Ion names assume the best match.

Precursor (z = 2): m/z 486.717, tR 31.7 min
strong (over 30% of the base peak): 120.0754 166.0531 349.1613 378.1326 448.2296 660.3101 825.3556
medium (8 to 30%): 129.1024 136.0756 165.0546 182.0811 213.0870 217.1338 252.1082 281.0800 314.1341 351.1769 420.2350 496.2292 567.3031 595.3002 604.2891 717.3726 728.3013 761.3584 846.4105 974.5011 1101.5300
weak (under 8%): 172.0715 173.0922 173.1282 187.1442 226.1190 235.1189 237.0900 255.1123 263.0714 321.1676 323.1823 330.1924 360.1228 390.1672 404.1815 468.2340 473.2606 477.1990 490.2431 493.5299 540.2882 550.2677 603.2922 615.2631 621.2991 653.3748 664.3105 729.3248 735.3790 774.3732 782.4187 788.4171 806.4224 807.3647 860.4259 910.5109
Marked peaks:
y1 166.0531
y2 281.0800
y3 378.1326
y4 477.1990
y7 728.3013
y8 825.3556
b5 496.2292
b6 595.3002
y2-H2O 263.0714
y3-CH4SO 314.1341
y3-H2O 360.1228
y8-CH4SO 761.3584
a2 217.1338
a5 468.2340
a6 567.3031
internal GGH 252.1082
internal PGGH 349.1613
internal GGHV 351.1769
internal PGGHV 448.2296
Possible sequences:
1. FPGGHVPDM(+15.99) | confident
Formula: C43H61N11O13S
Calculated mass: 971.4171 Da
Intensity explained: 60%
Bonds covered: 6 of 8
Protein match: Myelin expression factor 2 (MYEF2, Q9P2K5)
Residues: 193-201
Observed mass: 971.419 Da

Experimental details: The sample was sourced from Homo sapiens. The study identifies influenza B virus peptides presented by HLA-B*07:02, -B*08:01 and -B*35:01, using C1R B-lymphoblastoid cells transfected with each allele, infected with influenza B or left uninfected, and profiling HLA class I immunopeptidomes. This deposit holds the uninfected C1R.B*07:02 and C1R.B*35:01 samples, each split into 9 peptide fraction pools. Sample details: strain: C1R.B*35:01; material: B-lymphoblastoid cells; genotype: transfected with HLA-B*35:01; treatment: uninfected; extract: HLA class I peptides immunopurified with W6/32 antibody; fraction: pool 7. Enzyme: none (no digestion step). Source instrument: Q Exactive.